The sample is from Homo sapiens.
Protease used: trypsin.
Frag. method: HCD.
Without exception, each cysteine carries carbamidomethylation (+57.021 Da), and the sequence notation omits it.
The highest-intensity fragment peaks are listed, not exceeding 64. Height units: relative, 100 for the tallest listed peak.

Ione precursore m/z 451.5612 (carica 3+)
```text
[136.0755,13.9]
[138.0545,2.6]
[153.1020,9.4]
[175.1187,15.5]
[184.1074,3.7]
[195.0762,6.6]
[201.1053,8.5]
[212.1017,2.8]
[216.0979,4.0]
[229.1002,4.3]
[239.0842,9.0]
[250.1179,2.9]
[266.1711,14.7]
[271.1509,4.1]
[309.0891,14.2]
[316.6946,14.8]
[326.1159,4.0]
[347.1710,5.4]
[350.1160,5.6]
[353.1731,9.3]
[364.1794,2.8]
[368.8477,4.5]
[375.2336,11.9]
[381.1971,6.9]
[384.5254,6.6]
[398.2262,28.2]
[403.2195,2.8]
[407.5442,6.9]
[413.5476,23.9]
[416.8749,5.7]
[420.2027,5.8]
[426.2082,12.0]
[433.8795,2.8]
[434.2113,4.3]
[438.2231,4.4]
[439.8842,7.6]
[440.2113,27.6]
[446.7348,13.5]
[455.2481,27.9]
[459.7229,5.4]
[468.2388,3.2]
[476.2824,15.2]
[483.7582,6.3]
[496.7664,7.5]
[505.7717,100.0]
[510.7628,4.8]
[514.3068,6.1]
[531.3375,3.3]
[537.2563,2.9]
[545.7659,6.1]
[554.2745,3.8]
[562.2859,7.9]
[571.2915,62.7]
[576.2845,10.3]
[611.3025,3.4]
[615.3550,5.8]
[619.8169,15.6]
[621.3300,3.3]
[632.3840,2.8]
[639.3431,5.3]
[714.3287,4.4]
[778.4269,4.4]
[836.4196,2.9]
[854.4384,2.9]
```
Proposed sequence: NPMTNYTTVRR
Chance of being right: 0.99
PTMs: none
Elemental formula: C56H93N19O18S
Monoisotopic mass: 1351.6667 Da
Backbone bonds with an ion: 8 of 10
Species: Homo sapiens
Measured neutral mass: 1351.662 Da
Peak labels: 505.7717 is y8^2+, 571.2915 is y9^2+, 398.2262 is y6^2+, 455.2481 is y7^2+, 413.5476 is y10^3+, 619.8169 is y10^2+, 175.1187 is y1, 316.6946 is y5^2+, 266.1711 is y4^2+, 136.0755 is imm Y, 446.7348 is y7-NH3^2+, 201.1053 is int(PM-CO), 562.2859 is y9-H2O^2+, 496.7664 is y8-H2O^2+, 381.1971 is y9^3+, 195.0762 is b2-NH3, 514.3068 is y4-NH3, 615.3550 is y5-NH3, 229.1002 is int(PM), 216.0979 is int(TN), 326.1159 is b3-NH3, 184.1074 is a2, 611.3025 is y10-NH3^2+, 531.3375 is y4, 212.1017 is b2, 632.3840 is y5